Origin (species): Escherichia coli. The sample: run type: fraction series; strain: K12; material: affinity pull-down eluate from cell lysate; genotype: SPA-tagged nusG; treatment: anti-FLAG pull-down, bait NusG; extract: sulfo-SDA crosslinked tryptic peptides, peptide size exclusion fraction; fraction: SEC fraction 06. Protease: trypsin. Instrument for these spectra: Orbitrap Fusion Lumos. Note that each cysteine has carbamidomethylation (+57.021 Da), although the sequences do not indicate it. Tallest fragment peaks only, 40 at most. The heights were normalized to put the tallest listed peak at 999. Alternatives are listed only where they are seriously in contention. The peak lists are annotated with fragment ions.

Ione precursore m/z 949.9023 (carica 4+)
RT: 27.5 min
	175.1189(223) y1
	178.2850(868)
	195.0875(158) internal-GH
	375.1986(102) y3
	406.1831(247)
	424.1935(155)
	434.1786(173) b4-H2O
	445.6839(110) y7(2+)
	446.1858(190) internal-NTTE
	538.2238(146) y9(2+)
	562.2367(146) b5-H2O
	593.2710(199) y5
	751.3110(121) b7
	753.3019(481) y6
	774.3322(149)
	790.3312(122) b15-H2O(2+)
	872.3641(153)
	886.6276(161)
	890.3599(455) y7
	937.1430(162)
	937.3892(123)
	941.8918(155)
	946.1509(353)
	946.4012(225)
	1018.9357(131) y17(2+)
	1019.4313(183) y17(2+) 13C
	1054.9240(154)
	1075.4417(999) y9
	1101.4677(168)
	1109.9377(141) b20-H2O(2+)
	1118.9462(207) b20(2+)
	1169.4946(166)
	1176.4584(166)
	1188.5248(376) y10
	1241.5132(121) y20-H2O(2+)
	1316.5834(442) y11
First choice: EQGHQGNTTETGGYHYSMEEMLQLGQHCSMAER
Estimated probability: 90%
Mods: only the fixed ones; Calculated mass: 3795.5770 Da; Intensity explained: 61%; Bonds covered: 11 of 32; Protein: Ribonuclease R (rnr, P21499); Position in protein: 589-621; Species: Escherichia coli; Measured neutral mass: 3795.580 Da; Residues whose order the peaks leave open: E1-N7, T8-Y16, S17-E20, M21-L22, G25-Q26, S29-M30, A31-E32